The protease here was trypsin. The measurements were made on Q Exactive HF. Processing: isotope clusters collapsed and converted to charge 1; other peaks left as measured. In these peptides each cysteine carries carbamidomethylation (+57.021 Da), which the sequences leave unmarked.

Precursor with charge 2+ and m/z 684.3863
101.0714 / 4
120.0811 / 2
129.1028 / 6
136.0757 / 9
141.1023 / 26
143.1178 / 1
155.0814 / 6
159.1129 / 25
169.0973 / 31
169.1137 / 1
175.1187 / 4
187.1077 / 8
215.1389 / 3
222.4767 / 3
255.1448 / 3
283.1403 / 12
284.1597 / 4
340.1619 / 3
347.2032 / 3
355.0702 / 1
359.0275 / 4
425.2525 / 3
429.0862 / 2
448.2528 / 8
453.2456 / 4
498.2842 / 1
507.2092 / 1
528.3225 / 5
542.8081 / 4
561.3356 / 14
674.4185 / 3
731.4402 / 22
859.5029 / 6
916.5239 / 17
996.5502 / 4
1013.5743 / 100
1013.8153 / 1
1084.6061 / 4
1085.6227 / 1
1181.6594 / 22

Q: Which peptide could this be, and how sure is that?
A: {"SVPAPGQGILTTAR": "99%"}

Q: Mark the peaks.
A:
- 101.0714: imm. Q
- 155.0814: int. PG
- 159.1129: a2
- 169.0973: b2-H2O
- 175.1187: y1
- 187.1077: b2
- 215.1389: int. LT
- 283.1403: int. PGQ
- 284.1597: b3
- 340.1619: int. PGQG
- 347.2032: y3
- 448.2528: y4
- 453.2456: int. PGQGI
- 498.2842: y10-H2O++
- 542.8081: y11++
- 561.3356: y5
- 674.4185: y6
- 731.4402: y7
- 859.5029: y8
- 916.5239: y9
- 996.5502: y10-NH3
- 1013.5743: y10
- 1084.6061: y11
- 1181.6594: y12

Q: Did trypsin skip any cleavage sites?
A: Missed cleavages: none.

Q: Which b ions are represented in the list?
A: b2 and b3.

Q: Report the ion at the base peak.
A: That peak, m/z 1013.5743, is y10: the last 10 residues (PGQGILTTAR), charge 1+.

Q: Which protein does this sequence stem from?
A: Fatty acid synthase subunit alpha (BJF96_g3445, A0AA45ANV7), residues 1388 to 1401 (shared; other genes: 1).